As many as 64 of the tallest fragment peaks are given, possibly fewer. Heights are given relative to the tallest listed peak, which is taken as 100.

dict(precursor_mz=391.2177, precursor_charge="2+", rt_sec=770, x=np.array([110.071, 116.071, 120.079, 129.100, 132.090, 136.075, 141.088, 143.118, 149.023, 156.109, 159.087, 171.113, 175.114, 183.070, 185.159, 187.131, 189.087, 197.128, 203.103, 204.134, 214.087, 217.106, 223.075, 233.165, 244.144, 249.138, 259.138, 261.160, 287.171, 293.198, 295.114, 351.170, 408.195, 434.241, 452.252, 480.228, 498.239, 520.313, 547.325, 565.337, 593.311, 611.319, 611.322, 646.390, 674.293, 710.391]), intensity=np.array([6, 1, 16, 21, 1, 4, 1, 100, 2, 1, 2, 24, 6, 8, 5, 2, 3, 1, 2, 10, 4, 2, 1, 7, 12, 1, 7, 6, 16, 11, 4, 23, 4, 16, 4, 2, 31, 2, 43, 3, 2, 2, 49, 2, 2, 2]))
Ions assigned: a2 = 143.118; y5 = 611.322; y5-CH4SO = 547.325; y4 = 498.239; b2 = 171.113; y3 = 351.170; y4-CH4SO = 434.241; immonium F = 120.079; y3-CH4SO = 287.171; y2 = 204.134; internal LF-CO = 233.165; internal LF = 261.160; internal LFM(+15.99) = 408.195; internal FM(+15.99) = 295.114; y6 = 710.391; y6-CH4SO = 646.390; y4-H2O = 480.228
Likeliest peptide: AVLFM(+15.99)GK
ID confidence: confident, 99%
Modified residues: oxidation on M5; Molecular formula: C36H60N8O9S; Calculated monoisotopic mass: 780.4204 Da; Mass error: +0.6 ppm; Explained intensity: 75%; Backbone bonds with an ion: 5 of 6; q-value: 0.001; Measured neutral mass: 780.421 Da; Order taken from the database: G6-K7

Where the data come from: Digestion: trypsin.